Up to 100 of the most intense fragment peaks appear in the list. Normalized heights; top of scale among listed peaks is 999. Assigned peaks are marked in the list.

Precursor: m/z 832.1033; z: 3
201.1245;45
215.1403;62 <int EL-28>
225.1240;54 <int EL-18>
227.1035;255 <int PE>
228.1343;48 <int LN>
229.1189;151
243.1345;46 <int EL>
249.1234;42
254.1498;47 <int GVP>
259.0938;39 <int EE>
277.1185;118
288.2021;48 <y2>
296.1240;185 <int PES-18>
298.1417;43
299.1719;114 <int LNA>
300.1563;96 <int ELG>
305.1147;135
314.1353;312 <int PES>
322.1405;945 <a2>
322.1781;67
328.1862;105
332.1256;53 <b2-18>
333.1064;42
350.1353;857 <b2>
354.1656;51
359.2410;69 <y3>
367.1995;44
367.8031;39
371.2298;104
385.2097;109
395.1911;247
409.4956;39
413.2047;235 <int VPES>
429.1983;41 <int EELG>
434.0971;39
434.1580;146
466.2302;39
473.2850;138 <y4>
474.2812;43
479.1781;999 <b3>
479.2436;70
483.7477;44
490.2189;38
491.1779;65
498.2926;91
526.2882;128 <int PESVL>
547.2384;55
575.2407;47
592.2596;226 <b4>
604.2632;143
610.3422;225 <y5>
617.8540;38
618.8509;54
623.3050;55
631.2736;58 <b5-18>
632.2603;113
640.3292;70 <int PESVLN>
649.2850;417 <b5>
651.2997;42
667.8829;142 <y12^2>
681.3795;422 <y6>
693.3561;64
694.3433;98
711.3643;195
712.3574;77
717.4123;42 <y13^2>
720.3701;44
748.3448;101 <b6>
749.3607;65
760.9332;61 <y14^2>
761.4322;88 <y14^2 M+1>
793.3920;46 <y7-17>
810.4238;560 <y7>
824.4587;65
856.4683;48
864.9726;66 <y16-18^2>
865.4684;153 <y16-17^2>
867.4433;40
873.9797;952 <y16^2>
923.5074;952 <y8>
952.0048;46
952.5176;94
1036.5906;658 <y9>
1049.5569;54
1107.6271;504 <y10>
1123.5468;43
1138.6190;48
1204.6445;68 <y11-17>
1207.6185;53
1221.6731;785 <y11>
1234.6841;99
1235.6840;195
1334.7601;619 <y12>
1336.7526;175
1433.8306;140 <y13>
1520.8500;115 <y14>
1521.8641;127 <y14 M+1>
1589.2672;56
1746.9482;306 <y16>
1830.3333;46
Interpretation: (+57.02)-YEELGVPESVLNAILEAHNAIR
Assignment confidence: 0.40
Also possible: YE(+57.02)ELGVPESVLNAILEAHNAIR (0.35)
Observed mass: 2493.288 Da

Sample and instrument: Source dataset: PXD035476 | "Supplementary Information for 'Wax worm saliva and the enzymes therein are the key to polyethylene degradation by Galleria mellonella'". Material from Galleria mellonella was analysed. Recorded for this sample: material: saliva; time: larva; medium: beeswax. Protease used: trypsin. The data come from Q Exactive HF.